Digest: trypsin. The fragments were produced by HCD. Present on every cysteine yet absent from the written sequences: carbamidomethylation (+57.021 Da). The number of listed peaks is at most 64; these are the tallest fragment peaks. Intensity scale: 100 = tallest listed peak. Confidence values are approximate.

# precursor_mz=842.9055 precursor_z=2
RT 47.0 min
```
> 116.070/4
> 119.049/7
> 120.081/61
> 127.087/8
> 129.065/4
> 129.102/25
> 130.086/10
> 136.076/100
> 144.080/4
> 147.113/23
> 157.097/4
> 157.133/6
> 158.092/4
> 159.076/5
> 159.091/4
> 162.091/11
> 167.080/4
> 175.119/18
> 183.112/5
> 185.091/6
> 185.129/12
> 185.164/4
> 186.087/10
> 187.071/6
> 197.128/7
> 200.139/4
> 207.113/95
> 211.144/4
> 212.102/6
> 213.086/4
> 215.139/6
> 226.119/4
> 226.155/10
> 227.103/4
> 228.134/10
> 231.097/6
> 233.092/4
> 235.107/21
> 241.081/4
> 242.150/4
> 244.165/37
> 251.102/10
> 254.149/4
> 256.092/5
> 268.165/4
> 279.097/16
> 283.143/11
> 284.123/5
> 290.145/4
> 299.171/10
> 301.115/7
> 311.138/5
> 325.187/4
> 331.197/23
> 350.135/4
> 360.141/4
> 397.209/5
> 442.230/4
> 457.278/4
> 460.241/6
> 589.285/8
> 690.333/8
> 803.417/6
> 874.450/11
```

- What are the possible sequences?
  SFYDANLALTEESPK (prob. 0.99)

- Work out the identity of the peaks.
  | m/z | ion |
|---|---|
| 120.081 | immonium F |
| 129.102 | y1-H2O |
| 130.086 | y1-NH3 |
| 136.076 | immonium Y |
| 147.113 | y1 |
| 157.097 | int SP-CO |
| 157.133 | int LA-CO |
| 158.092 | int AN-CO |
| 159.076 | int DA-CO |
| 167.080 | int SP-H2O |
| 185.091 | int SP |
| 185.129 | int LA |
| 186.087 | int AN |
| 187.071 | int DA |
| 197.128 | int LT-H2O |
| 200.139 | int NL-CO |
| 207.113 | a2 |
| 213.086 | int TE-H2O |
| 215.139 | int LT |
| 226.155 | y2-H2O |
| 228.134 | int NL |
| 231.097 | int TE |
| 235.107 | b2 |
| 244.165 | y2 |
| 251.102 | int YD-CO |
| 279.097 | int YD |
| 283.143 | int FY-CO |
| 299.171 | int ANL |
| 301.115 | int DAN |
| 311.138 | int FY |
| 331.197 | y3 |
| 350.135 | int YDA |
| 360.141 | int TEE |
| 442.230 | y4-H2O |
| 460.241 | y4 |
| 589.285 | y5 |
| 690.333 | y6 |
| 803.417 | y7 |
| 874.450 | y8 |

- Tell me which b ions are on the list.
  b2.

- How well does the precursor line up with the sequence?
  Calculation gives m/z 842.9069, hence an error of -1.6 ppm.